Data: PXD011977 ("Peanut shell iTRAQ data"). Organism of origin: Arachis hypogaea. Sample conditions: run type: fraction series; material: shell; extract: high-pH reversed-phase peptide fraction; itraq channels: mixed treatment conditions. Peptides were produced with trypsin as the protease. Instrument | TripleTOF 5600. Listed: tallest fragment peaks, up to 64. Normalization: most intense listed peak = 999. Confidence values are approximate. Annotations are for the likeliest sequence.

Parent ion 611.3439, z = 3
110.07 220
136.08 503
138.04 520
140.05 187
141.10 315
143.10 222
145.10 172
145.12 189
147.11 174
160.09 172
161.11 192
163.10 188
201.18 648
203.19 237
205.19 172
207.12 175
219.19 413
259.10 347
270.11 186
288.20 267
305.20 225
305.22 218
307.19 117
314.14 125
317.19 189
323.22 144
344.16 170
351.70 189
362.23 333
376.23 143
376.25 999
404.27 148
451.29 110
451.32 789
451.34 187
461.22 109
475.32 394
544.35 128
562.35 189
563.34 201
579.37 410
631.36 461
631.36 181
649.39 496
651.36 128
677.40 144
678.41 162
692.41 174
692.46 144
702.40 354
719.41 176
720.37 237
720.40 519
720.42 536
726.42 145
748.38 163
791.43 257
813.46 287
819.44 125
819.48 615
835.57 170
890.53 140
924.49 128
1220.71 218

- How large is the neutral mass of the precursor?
  1831.010 Da, calculated as (m/z − 1.00728) × 3.

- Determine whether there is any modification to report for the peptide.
  Yes. Modification(s): an iTRAQ 8-plex tag on the N-terminus and an iTRAQ 8-plex tag on K12.

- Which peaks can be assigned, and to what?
  451.32: y1; 579.37: y2; 376.25: b1; 475.32: b2; 562.35: b3; 649.39: b4; 720.42: b5; 819.48: b6; 890.53: b7; 720.40: y11-NH3^2; 544.35: b3-H2O; 631.36: b4-H2O; 305.22: intact tag

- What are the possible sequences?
  [+304.2054]-AVSSAVAESFQK[+304.2054] (very strong, 99%)

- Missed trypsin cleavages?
  No site was missed.

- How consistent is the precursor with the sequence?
  That is an error of -11.0 ppm, since the calculated m/z is 611.3506.